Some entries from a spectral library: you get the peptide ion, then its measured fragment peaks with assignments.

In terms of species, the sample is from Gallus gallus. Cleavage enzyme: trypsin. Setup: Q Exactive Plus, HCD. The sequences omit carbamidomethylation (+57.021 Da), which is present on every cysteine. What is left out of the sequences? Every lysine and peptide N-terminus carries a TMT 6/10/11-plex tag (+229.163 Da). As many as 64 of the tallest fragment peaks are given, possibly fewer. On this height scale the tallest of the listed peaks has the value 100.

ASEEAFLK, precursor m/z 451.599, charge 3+
102.055 11 imm(E)
103.054 6
104.053 9
110.071 19
112.087 2
114.091 12
120.081 99 imm(F)
156.077 2
158.092 2
175.119 11
176.159 3
188.159 2
191.118 2
230.170 32 cleaved tag
233.165 7
248.183 2
255.145 4
257.171 17
272.171 45
272.201 2
273.211 2 a(1)
300.154 2
301.207 7 b(1)
344.213 14
356.204 3
359.211 2
359.251 2 y(1)-NH3
370.230 2 b(2)-H2O
375.272 6
376.275 100 y(1)
386.258 2
388.240 6 b(2)
430.250 9
447.257 4
458.791 3
473.329 3
475.253 13
488.356 2
489.288 6 a(3)
489.358 61 y(2)
499.269 2 b(3)-H2O
513.334 21
515.337 4
517.282 23 b(3)
543.333 17
598.368 2
602.442 2
606.290 7
618.329 16 a(4)
626.415 3
628.311 2 b(4)-H2O
636.427 12 y(3)
645.321 2
646.324 62 b(4)
656.417 16
677.329 4
689.364 9 a(5)
699.352 2 b(5)-H2O
716.353 3
717.361 43 b(5)
727.452 15
836.431 4 a(6)
864.424 8 b(6)
966.398 3
Confidence: 0.99

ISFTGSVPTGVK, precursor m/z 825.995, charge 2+
102.392 2
110.070 2
120.080 2 imm(F)
136.076 4
175.118 4
175.156 4
176.159 5
188.159 4
229.165 3
230.170 66 cleaved tag
248.180 4
315.258 22 a(1)
327.202 2
343.253 31 b(1)
355.197 2 int(VPTG)
376.275 39 y(1)
430.285 23 b(2)
458.279 2
475.344 5 y(2)
532.364 16 y(3)
549.357 7 a(3)
559.341 4 b(3)-H2O
572.340 2
573.339 4
577.354 14 b(3)
621.345 4
628.336 5
633.408 4 y(4)
634.378 2
650.407 3 a(4)
678.400 12 b(4)
686.434 2
692.381 4
712.451 4 y(5)-H2O
729.463 4
730.464 100 y(5)
735.423 9 b(5)
794.458 9 a(6)
803.980 8
804.447 7 b(6)-H2O
807.406 3
810.986 2
816.987 12 prec-H2O(2+)
821.450 2
822.453 38 b(6)
829.533 9 y(6)
875.513 3
893.529 14 a(7)
903.510 11 b(7)-H2O
916.570 5 y(7)
921.524 35 b(7)
973.584 16 y(8)
1074.630 12 y(9)
1075.619 2
1119.636 3
1176.640 3 b(10)
1221.699 6 y(10)
1275.714 7 b(11)
1308.731 17 y(11)
1421.813 5
1449.833 2
1475.831 2
1492.858 8
1493.856 21
Confidence: 0.99

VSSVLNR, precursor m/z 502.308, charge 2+
100.432 3
102.055 4
110.071 8
112.087 18 imm(R-NH3)
115.087 7
116.071 8
120.081 6
136.076 8
149.185 3
157.072 8
157.977 3
158.092 20 y(1)-NH3
175.119 91 y(1)
175.156 7
179.195 3
188.159 7
228.135 3 int(LN)
230.170 72 cleaved tag
238.082 7
248.180 6
254.125 7
255.109 14
256.128 9 int(SSV-H2O)
272.135 32 y(2)-NH3
274.140 7 int(SSV)
289.162 7 y(2)
301.243 20 a(1)
329.238 27 b(1)
368.192 6
376.276 11
385.217 11 y(3)-NH3
388.273 4 a(2)
402.245 6 y(3)
416.271 13 b(2)
471.307 5
475.306 5 a(3)
481.296 4
485.294 15 b(3)-H2O
487.304 7
493.300 17 prec-H2O(2+)
493.798 25 prec-NH3(2+)
574.377 23 a(4)
584.357 7 b(4)-H2O
588.344 9 y(5)
601.369 4
602.371 83 b(4)
658.347 4 y(6)-NH3
675.377 50 y(6)
687.464 6 a(5)
715.454 36 b(5)
716.472 4
774.440 17
784.459 5
828.464 10
829.485 23
830.471 18
831.463 7
845.484 46
846.483 100
Confidence: 0.98

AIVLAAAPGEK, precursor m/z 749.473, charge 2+
110.071 3
120.081 2
136.075 1
175.118 1
175.156 4
188.159 4
213.160 1 int(IV)
229.166 3
230.170 52 cleaved tag
248.181 3
256.165 1 int(LAA)
273.212 13 a(1)
284.123 1 int(PGE)
300.203 2
301.207 42 b(1)
313.243 1
315.260 1
330.198 2
343.253 2
355.233 2 int(VLAA)
376.275 27 y(1)
386.296 12 a(2)
413.295 3
414.291 52 b(2)
426.270 1
458.280 2
485.364 6 a(3)
501.263 1
502.266 4
505.320 3 y(2)
512.362 3
513.359 52 b(3)
561.325 1
562.338 5 y(3)
574.301 1
598.448 3 a(4)
613.389 1
625.441 2
626.443 37 b(4)
641.381 1 y(4)-H2O
658.389 4
659.391 100 y(4)
659.483 1
669.480 1 a(5)
696.476 2
697.480 36 b(5)
729.422 1
730.428 29 y(5)
740.467 2 prec-H2O(2+)
767.513 2
768.516 36 b(6)
801.465 23 y(6)
811.557 1 a(7)
839.553 29 b(7)
872.502 26 y(7)
985.586 21 y(8)
1084.656 14 y(9)
1122.663 2 b(10)
1197.742 5 y(10)
1198.723 1
1268.776 2
1338.655 1
1339.766 3
1340.824 11
Confidence: 0.99